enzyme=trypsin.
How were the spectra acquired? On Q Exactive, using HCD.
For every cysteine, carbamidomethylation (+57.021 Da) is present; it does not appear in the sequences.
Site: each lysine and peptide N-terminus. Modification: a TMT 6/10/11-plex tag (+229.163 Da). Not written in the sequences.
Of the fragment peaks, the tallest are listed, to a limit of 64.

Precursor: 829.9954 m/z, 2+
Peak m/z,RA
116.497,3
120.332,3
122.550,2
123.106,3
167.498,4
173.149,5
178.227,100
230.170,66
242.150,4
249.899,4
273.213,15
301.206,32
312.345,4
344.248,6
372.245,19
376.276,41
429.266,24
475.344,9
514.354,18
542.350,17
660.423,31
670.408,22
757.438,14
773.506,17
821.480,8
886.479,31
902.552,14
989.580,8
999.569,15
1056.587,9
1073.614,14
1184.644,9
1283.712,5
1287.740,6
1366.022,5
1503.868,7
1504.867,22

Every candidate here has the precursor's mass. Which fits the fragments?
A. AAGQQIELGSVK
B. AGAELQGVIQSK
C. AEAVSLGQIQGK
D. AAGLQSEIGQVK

AAGLQSEIGQVK (D). Matched b and y ion counts: 8 for A, 4 for B, 3 for C and 18 for D.

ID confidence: 0.99
Marked peaks: y1 (376.276) | y2 (475.344) | y4 (660.423) | y5 (773.506) | y6 (902.552) | y7 (989.580) | y10 (1287.740) | b1 (301.206) | b2 (372.245) | b3 (429.266) | b4 (542.350) | b5 (670.408) | b6 (757.438) | b7 (886.479) | b8 (999.569) | b9 (1056.587) | b10 (1184.644) | b11 (1283.712) | a1 (273.213) | a2 (344.248) | a4 (514.354) | precursor-NH3(2+) (821.480) | int(LQ) (242.150) | intact tag (230.170)